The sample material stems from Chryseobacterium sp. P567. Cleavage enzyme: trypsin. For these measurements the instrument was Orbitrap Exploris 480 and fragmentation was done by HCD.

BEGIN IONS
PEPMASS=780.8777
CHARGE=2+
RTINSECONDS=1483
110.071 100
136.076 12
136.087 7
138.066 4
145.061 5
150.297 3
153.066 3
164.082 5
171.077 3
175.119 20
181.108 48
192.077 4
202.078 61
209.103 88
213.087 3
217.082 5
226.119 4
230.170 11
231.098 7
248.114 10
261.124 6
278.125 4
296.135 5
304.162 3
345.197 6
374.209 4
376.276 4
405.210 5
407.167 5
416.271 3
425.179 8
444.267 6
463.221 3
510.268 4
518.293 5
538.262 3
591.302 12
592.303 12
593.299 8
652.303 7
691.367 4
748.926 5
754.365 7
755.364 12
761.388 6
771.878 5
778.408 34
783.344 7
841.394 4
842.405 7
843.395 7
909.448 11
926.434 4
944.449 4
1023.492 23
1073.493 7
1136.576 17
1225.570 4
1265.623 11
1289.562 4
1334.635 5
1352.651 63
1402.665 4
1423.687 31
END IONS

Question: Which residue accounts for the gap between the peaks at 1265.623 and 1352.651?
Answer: Spacing 87.028 -> serine (S), residue mass 87.032.

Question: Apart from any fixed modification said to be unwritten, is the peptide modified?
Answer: Negative.

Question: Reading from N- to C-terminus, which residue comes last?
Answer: Arginine (R).

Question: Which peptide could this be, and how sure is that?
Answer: HASELNMPYITER (secure, 99%)

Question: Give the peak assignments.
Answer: 175.119 [y1]; 304.162 [y2]; 405.210 [y3]; 518.293 [y4]; 778.408 [y6]; 909.448 [y7]; 1023.492 [y8]; 1136.576 [y9]; 1265.623 [y10]; 1352.651 [y11]; 1423.687 [y12]; 209.103 [b2]; 296.135 [b3]; 425.179 [b4]; 538.262 [b5]; 652.303 [b6]; 783.344 [b7]; 761.388 [y6-NH3]; 1334.635 [y11-H2O]; 278.125 [b3-H2O]; 407.167 [b4-H2O]; 181.108 [a2]; 510.268 [a5]; 771.878 [parent-H2O^2+]; 213.087 [internal TE-H2O]; 217.082 [internal SE]; 231.098 [internal TE]; 261.124 [internal PY]; 374.209 [internal PYI]; 110.071 [immonium H]; 136.076 [immonium Y]

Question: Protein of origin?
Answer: Small ribosomal subunit protein uS2 (rpsB, A0A411DHX8, Chryseobacterium indologenes), residues 83 to 95 (shared; other genes: 1).